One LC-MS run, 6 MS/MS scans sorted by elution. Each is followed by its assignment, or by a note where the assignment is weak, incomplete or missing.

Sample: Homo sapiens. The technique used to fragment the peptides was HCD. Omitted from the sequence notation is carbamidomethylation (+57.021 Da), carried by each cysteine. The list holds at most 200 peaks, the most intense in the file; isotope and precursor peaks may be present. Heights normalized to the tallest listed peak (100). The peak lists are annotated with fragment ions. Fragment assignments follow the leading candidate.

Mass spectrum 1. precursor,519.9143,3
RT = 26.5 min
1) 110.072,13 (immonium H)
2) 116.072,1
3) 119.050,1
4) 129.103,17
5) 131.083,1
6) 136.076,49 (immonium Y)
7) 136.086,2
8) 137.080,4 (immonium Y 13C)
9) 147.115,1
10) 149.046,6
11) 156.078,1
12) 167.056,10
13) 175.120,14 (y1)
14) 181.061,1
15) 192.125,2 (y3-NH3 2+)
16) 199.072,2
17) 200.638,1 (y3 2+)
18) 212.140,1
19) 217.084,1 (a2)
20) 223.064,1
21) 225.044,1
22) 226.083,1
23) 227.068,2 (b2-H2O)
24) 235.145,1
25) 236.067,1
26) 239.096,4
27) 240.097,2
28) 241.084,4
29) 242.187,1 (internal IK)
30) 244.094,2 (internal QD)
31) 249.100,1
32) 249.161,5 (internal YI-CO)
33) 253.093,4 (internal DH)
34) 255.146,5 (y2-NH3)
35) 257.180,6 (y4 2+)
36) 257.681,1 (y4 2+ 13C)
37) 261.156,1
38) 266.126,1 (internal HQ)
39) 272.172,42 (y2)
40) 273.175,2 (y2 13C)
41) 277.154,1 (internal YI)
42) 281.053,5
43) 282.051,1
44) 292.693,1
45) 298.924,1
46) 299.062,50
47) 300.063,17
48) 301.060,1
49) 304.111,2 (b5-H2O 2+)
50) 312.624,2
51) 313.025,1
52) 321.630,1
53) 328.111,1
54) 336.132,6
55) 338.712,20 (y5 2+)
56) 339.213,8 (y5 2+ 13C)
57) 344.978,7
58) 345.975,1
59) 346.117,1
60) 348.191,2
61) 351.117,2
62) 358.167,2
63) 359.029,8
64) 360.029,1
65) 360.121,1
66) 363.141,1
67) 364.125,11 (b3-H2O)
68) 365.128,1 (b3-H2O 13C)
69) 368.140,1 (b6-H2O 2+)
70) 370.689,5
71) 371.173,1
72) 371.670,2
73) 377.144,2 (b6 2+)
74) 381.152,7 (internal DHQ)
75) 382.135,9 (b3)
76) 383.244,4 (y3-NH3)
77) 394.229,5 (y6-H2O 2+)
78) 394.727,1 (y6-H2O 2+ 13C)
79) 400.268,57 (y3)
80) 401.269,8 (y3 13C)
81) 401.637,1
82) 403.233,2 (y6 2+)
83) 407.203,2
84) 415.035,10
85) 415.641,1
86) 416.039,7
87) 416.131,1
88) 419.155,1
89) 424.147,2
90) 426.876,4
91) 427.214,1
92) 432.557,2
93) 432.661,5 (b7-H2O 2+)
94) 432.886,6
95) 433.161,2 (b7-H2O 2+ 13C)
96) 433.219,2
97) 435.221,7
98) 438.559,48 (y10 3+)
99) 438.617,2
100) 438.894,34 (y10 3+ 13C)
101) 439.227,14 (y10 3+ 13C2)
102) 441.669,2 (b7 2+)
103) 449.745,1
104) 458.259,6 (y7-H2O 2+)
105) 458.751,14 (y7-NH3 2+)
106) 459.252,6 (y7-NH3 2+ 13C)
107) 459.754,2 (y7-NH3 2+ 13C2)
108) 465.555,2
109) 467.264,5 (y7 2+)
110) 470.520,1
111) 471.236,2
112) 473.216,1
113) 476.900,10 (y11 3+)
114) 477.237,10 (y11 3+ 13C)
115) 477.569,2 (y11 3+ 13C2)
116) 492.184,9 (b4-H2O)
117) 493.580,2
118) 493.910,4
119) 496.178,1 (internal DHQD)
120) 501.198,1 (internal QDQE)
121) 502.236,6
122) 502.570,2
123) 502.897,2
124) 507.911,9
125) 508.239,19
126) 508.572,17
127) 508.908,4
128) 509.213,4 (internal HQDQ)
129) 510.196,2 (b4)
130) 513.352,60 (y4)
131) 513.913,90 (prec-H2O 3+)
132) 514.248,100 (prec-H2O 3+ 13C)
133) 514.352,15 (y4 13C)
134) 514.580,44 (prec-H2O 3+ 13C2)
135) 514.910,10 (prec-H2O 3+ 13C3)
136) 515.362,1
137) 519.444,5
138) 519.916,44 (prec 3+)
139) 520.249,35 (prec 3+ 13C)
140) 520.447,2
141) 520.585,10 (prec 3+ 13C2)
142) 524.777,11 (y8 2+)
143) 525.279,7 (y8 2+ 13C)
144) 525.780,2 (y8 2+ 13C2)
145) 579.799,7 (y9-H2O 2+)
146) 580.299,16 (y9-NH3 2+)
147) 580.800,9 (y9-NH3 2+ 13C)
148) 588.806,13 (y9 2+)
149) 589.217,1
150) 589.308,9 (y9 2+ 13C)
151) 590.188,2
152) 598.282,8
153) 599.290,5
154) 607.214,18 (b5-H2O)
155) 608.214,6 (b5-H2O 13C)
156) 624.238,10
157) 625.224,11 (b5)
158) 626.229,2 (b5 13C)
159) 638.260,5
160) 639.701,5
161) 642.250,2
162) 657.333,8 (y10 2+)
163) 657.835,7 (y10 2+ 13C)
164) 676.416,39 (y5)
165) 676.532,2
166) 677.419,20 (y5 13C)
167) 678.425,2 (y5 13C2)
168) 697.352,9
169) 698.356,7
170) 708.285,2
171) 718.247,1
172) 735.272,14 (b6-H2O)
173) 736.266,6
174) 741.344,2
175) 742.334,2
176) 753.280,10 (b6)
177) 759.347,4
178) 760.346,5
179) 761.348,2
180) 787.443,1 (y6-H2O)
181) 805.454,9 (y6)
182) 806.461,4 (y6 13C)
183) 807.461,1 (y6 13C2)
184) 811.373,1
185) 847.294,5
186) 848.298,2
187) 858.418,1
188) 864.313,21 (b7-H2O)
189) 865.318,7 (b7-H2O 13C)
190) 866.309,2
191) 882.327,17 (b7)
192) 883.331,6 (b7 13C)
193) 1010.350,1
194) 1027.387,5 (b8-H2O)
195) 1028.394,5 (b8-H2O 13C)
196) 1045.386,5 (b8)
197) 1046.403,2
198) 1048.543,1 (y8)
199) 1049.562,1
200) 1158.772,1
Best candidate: EDHQDQEYIKPR
Match probability: 99%
Competing matches: n/a
Molecular formula: C66H100N20O24
Explained intensity: 74%
Backbone bonds with an ion: 11 of 11
Source protein: UBX domain-containing protein 2B (UBXN2B, Q14CS0)
Residues: 198-209
Measured neutral mass: 1556.721 Da

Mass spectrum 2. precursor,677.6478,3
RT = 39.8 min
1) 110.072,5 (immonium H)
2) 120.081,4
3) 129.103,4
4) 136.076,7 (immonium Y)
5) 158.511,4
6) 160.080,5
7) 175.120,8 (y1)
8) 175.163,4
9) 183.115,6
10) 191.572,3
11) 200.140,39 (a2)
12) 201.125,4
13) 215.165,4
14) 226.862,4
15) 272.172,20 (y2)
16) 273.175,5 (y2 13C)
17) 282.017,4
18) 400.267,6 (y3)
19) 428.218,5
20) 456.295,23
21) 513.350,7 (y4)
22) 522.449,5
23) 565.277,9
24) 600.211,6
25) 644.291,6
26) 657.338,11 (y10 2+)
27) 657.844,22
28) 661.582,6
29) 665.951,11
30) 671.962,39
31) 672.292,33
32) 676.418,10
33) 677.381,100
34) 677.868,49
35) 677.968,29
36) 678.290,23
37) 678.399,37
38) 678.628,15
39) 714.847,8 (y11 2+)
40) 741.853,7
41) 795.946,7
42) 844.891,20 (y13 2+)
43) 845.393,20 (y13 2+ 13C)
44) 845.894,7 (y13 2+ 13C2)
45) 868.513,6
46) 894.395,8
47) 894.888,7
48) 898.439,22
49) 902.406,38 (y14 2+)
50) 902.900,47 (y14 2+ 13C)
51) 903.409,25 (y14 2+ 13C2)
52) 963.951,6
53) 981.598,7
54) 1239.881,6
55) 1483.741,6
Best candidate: NLDMEDHQDQEYIKPR
Match probability: 99%
Competing matches: n/a
Molecular formula: C85H131N25O31S
Explained intensity: 33%
Backbone bonds with an ion: 8 of 15
Source protein: UBX domain-containing protein 2B (UBXN2B, Q14CS0)
Residues: 194-209
Measured neutral mass: 2029.922 Da

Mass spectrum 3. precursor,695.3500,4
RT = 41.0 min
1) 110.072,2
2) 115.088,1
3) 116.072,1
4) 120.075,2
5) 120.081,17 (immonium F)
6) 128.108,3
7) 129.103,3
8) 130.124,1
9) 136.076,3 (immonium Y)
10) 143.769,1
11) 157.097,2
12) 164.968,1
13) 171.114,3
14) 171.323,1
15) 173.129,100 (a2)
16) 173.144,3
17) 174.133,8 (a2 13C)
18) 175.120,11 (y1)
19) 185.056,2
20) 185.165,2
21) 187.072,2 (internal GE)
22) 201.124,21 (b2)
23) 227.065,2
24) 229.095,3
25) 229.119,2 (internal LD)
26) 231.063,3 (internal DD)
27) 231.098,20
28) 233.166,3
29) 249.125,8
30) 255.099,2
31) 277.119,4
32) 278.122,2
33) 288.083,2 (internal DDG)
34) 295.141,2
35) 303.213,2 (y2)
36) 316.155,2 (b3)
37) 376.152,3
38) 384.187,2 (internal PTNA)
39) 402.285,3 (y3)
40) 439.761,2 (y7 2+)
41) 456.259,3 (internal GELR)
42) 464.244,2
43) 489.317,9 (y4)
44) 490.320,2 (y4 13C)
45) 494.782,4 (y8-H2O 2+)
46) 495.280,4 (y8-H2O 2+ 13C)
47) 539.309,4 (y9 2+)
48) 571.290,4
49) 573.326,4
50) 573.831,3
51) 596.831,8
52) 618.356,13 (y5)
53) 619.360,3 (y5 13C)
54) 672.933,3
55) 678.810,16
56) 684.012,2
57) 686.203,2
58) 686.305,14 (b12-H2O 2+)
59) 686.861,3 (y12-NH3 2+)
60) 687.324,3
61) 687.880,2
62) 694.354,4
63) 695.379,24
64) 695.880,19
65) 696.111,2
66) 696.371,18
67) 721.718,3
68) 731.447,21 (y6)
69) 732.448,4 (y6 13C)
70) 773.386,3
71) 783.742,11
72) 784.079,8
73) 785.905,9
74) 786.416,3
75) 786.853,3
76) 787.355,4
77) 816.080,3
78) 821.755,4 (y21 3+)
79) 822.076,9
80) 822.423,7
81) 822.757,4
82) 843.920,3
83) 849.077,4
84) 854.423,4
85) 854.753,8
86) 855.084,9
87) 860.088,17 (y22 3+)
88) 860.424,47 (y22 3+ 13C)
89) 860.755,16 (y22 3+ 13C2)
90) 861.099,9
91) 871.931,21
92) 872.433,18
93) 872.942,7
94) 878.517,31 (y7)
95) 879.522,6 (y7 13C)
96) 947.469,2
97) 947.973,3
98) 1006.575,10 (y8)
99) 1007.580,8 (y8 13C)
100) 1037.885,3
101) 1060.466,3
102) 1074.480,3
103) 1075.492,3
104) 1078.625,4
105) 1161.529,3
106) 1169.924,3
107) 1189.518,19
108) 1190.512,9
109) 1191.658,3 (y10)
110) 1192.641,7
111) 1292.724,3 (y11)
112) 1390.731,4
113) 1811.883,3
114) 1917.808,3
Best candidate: SLDDGELRPYNEPTNAQFLESVKR
Match probability: 99%
Competing matches: n/a
Molecular formula: C120H188N34O42
Explained intensity: 50%
Backbone bonds with an ion: 13 of 23
Source protein: UBX domain-containing protein 2B (UBXN2B, Q14CS0)
Residues: 154-177
Measured neutral mass: 2777.371 Da

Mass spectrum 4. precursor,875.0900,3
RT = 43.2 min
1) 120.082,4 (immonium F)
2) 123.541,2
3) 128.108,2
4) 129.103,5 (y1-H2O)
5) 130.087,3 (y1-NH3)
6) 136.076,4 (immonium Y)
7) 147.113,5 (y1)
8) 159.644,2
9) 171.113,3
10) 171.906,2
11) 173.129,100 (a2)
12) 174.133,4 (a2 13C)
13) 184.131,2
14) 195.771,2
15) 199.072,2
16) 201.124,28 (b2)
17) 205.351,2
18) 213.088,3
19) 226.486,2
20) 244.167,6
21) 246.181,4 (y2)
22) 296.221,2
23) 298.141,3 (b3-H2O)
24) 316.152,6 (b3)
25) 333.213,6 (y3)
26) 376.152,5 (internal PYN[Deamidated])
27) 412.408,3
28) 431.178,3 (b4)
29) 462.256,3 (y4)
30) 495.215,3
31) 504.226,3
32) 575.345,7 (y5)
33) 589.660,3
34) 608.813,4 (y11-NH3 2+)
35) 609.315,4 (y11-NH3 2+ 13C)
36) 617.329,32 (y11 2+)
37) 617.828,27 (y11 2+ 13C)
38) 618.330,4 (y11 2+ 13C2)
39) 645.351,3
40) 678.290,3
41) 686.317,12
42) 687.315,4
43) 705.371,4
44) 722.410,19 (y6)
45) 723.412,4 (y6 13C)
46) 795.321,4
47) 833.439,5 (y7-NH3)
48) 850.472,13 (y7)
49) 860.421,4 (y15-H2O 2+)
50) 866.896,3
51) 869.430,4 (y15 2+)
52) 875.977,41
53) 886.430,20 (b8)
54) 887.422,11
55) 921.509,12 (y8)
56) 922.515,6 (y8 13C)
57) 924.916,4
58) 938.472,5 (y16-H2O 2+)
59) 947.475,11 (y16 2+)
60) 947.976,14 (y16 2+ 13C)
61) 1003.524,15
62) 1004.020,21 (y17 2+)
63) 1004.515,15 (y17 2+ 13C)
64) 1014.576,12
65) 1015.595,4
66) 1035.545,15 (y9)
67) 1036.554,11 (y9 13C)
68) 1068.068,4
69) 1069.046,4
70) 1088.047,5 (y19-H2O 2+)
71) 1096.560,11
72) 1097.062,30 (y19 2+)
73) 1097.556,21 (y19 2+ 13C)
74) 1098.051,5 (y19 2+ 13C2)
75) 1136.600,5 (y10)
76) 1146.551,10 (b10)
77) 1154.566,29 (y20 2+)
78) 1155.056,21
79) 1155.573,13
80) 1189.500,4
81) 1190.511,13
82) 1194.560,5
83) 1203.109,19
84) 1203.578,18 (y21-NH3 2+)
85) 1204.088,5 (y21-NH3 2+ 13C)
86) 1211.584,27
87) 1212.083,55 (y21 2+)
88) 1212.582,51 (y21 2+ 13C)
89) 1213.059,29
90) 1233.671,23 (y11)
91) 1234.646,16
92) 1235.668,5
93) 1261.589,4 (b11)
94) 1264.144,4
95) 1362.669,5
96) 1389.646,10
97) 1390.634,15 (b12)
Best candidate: SLDDGELRPYN[Deamidated]EPTNAQFLESVK
Match probability: 99%
Competing matches: n/a
Molecular formula: C114H175N29O42
Explained intensity: 67%
Backbone bonds with an ion: 19 of 22
Source protein: UBX domain-containing protein 2B (UBXN2B, Q14CS0)
Residues: 154-176
Measured neutral mass: 2622.248 Da

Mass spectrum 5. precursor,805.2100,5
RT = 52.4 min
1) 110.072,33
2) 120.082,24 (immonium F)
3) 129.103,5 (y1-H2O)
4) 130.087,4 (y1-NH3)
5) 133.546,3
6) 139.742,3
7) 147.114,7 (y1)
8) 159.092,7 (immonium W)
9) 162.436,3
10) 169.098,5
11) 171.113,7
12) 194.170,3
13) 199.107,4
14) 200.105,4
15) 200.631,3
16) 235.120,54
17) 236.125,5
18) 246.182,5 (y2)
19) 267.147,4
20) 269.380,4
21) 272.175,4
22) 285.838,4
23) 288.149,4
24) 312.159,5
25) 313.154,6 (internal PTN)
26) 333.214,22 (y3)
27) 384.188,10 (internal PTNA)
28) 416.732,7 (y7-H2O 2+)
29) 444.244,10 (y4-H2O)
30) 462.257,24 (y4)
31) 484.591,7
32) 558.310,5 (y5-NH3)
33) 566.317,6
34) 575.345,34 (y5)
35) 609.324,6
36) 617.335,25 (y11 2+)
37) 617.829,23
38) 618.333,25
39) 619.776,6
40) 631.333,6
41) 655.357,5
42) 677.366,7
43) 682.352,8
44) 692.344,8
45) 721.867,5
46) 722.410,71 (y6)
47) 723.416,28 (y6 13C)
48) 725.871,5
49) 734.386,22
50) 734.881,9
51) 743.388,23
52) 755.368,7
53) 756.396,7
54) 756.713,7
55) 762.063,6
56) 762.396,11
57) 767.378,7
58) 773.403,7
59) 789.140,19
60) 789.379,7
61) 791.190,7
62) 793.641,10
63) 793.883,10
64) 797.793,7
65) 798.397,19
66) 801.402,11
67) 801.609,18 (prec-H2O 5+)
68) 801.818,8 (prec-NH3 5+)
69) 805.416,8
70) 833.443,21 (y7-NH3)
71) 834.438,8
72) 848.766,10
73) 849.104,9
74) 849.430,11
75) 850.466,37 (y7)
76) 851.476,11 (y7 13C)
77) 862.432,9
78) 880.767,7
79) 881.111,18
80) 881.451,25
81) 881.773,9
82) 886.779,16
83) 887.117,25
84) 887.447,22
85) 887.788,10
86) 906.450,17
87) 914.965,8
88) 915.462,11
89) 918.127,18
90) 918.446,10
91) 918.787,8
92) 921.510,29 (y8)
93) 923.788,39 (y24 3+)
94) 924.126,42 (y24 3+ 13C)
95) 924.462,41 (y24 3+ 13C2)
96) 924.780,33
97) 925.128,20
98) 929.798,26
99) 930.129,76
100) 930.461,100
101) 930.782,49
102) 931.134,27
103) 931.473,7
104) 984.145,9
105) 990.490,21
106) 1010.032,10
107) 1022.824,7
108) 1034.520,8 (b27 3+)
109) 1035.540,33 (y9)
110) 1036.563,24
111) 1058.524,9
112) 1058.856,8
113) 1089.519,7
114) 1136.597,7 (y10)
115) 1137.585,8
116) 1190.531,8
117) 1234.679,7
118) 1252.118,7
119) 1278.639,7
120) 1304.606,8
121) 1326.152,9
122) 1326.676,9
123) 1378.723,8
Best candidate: VQILLKLWSN[Deamidated]GFSLDDGELRPYNEPTNAQFLESVK
Match probability: 60%
Competing matches: VQ[Deamidated]ILLKLWSNGFSLDDGELRPYNEPTNAQFLESVK 10%; VQILLKLWSNGFSLDDGELRPYN[Deamidated]EPTNAQFLESVK 10%
Source protein: UBX domain-containing protein 2B (UBXN2B, Q14CS0)
Residues: 142-176
Measured neutral mass: 4021.014 Da

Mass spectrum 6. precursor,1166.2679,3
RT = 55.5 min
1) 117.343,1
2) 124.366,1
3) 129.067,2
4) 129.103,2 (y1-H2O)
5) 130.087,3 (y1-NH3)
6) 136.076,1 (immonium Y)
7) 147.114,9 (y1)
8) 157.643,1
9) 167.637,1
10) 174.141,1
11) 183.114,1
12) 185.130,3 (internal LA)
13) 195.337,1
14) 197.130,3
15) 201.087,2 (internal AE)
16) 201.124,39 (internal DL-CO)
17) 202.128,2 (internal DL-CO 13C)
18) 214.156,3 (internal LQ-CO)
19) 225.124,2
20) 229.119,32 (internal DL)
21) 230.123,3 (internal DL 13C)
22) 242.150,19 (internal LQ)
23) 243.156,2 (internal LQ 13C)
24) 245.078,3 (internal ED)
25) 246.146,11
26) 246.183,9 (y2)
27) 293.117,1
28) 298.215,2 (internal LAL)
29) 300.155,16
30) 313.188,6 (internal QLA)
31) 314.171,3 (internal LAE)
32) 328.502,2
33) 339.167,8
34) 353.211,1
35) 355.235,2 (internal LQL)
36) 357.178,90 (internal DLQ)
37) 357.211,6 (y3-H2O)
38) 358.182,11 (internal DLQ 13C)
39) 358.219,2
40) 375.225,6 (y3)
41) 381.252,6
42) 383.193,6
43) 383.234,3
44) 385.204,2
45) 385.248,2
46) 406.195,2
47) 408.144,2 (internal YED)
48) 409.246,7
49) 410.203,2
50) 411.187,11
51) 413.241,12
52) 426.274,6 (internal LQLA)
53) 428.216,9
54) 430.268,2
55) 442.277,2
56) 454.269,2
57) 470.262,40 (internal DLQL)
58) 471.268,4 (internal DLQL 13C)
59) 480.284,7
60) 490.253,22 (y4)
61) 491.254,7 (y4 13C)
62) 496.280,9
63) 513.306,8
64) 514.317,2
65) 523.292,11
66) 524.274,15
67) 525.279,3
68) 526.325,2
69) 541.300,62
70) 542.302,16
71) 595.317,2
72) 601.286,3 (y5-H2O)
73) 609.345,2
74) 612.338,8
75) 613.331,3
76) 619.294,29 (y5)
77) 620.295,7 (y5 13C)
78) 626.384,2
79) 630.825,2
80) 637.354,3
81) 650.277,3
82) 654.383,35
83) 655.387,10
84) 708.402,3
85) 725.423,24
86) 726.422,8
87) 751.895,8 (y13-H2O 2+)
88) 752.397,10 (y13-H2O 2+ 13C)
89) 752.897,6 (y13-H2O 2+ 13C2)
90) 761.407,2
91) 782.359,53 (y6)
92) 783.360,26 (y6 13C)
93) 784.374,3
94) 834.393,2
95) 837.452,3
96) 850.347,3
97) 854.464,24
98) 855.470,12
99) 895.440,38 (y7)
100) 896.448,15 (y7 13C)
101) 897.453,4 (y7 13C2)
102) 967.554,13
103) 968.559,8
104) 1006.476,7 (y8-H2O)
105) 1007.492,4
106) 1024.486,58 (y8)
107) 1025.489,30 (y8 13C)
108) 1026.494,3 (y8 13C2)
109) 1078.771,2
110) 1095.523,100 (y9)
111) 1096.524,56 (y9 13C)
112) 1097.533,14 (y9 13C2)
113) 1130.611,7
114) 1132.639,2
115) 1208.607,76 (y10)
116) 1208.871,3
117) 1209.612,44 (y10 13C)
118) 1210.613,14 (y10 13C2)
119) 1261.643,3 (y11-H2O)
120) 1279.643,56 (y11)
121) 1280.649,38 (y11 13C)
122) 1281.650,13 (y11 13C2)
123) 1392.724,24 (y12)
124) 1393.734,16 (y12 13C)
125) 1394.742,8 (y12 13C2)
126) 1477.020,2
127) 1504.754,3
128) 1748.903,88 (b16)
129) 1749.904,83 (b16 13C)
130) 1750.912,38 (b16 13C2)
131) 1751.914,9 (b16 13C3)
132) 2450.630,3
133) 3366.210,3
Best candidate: GEQERRSSGPRPPSARDLQLALAELYEDEVK
Match probability: 90%
Competing matches: n/a
Molecular formula: C148H242N46O52
Explained intensity: 74%
Backbone bonds with an ion: 13 of 30
Source protein: UBX domain-containing protein 2B (UBXN2B, Q14CS0)
Residues: 10-40
Measured neutral mass: 3495.782 Da